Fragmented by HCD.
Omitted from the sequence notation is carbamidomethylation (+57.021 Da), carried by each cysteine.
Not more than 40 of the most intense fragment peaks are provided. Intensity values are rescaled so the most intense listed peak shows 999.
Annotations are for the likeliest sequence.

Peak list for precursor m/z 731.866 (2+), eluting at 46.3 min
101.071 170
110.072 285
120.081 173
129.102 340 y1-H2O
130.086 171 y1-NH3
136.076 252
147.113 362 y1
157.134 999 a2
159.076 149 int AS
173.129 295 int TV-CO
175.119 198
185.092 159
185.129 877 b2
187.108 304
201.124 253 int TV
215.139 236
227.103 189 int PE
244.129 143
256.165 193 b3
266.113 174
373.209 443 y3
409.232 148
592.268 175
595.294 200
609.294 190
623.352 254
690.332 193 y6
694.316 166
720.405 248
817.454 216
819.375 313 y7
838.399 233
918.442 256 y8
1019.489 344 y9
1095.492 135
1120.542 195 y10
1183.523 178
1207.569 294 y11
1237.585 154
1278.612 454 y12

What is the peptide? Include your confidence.
AIASTTVETTDPEK (99%)

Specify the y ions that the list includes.
y1, y3, y6, y7, y8, y9, y10, y11 and y12.

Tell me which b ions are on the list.
b2 and b3.

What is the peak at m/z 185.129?
The ion b2 gives the peak at m/z 185.129; it corresponds to the first 2 residues (AI), charge 1+.

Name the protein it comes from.
Rab GDP dissociation inhibitor alpha (GDI1, P31150), residues 351 to 364.